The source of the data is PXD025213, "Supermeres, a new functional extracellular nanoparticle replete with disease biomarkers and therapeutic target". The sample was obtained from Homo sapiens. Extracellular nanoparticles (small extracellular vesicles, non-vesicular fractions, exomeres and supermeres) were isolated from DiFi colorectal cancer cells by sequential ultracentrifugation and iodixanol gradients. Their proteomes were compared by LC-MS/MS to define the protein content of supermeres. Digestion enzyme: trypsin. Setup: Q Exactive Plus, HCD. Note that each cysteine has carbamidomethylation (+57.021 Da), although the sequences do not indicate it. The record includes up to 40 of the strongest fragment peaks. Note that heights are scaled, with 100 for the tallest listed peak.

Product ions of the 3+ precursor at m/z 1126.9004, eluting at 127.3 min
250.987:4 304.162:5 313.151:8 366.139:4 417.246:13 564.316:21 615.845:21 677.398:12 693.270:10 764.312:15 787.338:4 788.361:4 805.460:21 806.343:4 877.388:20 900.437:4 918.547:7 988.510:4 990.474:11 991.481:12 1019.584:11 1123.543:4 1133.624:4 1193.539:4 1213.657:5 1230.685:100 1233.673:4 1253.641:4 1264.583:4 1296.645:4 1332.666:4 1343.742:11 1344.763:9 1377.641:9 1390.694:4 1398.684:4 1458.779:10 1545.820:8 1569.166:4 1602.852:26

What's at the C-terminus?
R, arginine.

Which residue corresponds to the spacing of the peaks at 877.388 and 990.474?
They sit 113.086 apart, and that matches leucine or isoleucine (L/I) (residue mass 113.084).

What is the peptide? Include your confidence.
AISCM(ox)GQIICNLGDNLGSDLPNTLQIFLER, probability 90%

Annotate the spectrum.
y2 at 304.162 | PNT internal at 313.151 | y3 at 417.246 | y4 at 564.316 | y10 2+ at 615.845 | y5 at 677.398 | b7 at 764.312 | y6 at 805.460 | b8 at 877.388 | y7 at 918.547 | b9 at 990.474 | b9 isotope at 991.481 | y8 at 1019.584 | y9 at 1133.624 | y10-NH3 at 1213.657 | y10 at 1230.685 | y11 at 1343.742 | b12 at 1377.641 | y12 at 1458.779 | y13 at 1545.820 | y14 at 1602.852

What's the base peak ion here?
m/z 1230.685: y10, the last 10 residues (PNTLQIFLER), charge 1+.

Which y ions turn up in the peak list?
y2, y3, y4, y5, y6, y7, y8, y9, y10, y11, y12, y13 and y14.

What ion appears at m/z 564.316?
Ion y4 is the peak at m/z 564.316: the last 4 residues (FLER), charge 1+.